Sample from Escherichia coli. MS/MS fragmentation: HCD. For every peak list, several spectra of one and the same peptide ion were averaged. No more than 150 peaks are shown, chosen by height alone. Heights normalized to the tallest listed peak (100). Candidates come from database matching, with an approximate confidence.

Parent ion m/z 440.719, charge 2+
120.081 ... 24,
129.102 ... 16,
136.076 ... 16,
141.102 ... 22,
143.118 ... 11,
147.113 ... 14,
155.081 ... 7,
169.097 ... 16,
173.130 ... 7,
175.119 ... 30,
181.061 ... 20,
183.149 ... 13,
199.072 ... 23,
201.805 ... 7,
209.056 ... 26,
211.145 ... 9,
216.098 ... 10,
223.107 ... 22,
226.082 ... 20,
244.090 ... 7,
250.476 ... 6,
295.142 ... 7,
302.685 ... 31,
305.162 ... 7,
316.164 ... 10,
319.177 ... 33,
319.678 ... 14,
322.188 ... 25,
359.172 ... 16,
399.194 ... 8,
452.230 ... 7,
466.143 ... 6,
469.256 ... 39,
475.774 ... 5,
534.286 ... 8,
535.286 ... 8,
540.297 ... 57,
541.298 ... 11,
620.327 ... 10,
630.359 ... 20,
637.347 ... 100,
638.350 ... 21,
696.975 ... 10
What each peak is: y1 at 175.119, y2 at 322.188, y3 at 469.256, y4 at 540.297, y5 at 637.347, y5++ at 319.177, b2 at 244.090, y2-NH3 at 305.162, y3-NH3 at 452.230, b2-H2O at 226.082, a2 at 216.098, int PA-CO at 141.102, int PA at 169.097, int FF at 295.142, int PAF at 316.164, imm F at 120.081, y5++ iso1 at 319.678, y4 iso1 at 541.298, y5 iso1 at 638.350
ID: ENPAFFR, almost certain, 99%